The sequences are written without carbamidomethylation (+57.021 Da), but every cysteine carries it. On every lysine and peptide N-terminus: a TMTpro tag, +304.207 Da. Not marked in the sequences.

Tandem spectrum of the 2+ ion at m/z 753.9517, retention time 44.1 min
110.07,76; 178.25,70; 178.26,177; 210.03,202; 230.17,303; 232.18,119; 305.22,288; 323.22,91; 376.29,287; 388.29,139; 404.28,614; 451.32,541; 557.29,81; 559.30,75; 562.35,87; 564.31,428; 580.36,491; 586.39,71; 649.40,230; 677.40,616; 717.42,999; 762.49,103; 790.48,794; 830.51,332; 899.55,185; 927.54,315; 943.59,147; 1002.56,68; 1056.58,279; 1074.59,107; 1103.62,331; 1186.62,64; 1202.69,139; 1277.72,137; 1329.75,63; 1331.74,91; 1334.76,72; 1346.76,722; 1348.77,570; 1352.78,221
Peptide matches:
#1 VCLLHEK 99%
Modifications: only the fixed ones | Elemental formula: C55[13C]14H117N13[15N]4O17S | Error: +0.2 ppm | Matched intensity: 67% | Bond coverage: 6 of 6 | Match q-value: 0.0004 | Protein: Albumin (Alb, P07724) | Organism: Mus musculus | Precursor neutral mass: 1505.889 Da | Order not shown by the fragments: none
Peak labels:
y1+ 451.32
y2+ 580.36
y3+ 717.42
y4+ 830.51
y5+ 943.59
y6+ 1103.62
b1+ 404.28
b2+ 564.31
b3+ 677.40
b4+ 790.48
b5+ 927.54
b6+ 1056.58
y2-H2O+ 562.35
a1+ 376.29
a3+ 649.40
a4+ 762.49
a5+ 899.55
imm. H 110.07
tag ion 305.22

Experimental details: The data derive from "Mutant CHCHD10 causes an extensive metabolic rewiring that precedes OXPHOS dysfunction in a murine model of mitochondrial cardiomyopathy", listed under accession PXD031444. Sampled organism(s): Mus musculus. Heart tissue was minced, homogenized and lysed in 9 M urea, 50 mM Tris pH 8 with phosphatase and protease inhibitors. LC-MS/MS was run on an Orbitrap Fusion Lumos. Experimental condition: material: heart. Cleaved with trypsin. For these measurements the instrument was Orbitrap Fusion Lumos and fragmentation was done by HCD.